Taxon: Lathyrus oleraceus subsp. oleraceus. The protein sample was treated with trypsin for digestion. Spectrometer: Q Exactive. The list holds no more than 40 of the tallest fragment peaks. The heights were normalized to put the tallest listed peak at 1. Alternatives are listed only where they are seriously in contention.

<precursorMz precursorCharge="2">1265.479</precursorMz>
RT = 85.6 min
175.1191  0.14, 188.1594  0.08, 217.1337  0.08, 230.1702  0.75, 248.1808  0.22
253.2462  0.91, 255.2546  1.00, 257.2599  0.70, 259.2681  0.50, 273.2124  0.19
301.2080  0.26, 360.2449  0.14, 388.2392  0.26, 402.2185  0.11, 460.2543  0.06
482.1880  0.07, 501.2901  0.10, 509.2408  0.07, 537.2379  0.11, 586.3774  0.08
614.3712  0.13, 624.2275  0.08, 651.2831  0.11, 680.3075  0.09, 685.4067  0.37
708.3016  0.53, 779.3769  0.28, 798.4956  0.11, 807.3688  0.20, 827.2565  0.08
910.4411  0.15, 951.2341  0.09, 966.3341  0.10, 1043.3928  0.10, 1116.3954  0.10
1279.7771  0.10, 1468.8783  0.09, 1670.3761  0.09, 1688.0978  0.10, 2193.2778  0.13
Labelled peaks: 175.1191 y1, 482.1880 y4, 301.2080 b1, 388.2392 b2, 537.2379 b3, 651.2831 b4, 708.3016 b5, 807.3688 b6, 1043.3928 b8, 966.3341 y9-17, 273.2124 a1, 360.2449 a2, 509.2408 a3, 680.3075 a5, 779.3769 a6, 230.1702 tag ion
Possible identities:
1) [+229.1629]-ASC[+45.9877]NGVC[+45.9877]SPFEMPPC[+45.9877]GTSAC[+45.9877]R, 90%
Observed mass: 2528.943 Da